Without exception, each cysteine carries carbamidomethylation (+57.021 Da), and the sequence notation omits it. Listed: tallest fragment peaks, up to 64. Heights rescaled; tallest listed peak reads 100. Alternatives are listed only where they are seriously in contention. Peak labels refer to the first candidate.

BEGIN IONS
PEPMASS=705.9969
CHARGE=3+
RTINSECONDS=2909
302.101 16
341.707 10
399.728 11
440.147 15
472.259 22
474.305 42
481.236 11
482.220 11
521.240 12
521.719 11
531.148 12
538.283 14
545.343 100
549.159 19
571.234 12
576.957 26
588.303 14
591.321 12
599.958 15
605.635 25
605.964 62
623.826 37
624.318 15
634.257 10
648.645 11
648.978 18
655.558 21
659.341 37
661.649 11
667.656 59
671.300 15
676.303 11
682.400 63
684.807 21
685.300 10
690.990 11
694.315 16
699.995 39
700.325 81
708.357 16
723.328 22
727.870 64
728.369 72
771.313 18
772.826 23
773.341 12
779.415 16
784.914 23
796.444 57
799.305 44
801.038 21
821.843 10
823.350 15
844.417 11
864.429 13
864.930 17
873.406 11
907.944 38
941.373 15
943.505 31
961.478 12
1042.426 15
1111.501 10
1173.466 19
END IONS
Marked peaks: 302.101 (b3); 341.707 (y6++); 472.259 (y8++); 474.305 (y4); 482.220 (internal CLHA); 521.719 (b10++); 531.148 (b5-H2O); 545.343 (y5); 549.159 (b5); 588.303 (y10++); 605.635 (y16+++); 623.826 (y11++); 648.645 (y17+++); 648.978 (y17+++ 13C); 659.341 (y12++); 667.656 (y18+++); 682.400 (y6); 699.995 (precursor-H2O+++); 700.325 (precursor-NH3+++); 727.870 (y13++); 728.369 (y13++ 13C); 771.313 (a7); 779.415 (y7-NH3); 796.444 (y7); 799.305 (b7); 821.843 (b15++); 864.429 (y15++); 864.930 (y15++ 13C); 907.944 (y16++); 941.373 (b9); 943.505 (y8); 1042.426 (b10); 1173.466 (b11)
Putative IDs:
  N[+0.9840]GESCLHAATMFNHASIVR: 98%
PTMs: deamidation on N1
Calculated monoisotopic mass: 2114.9626 Da
Backbone bonds with an ion: 15 of 18

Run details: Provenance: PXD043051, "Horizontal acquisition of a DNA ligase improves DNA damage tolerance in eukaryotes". Organism: Adineta vaga. The sample: material: whole animal soluble protein extract. Digested with trypsin. The mass spectrometer was timsTOF Pro.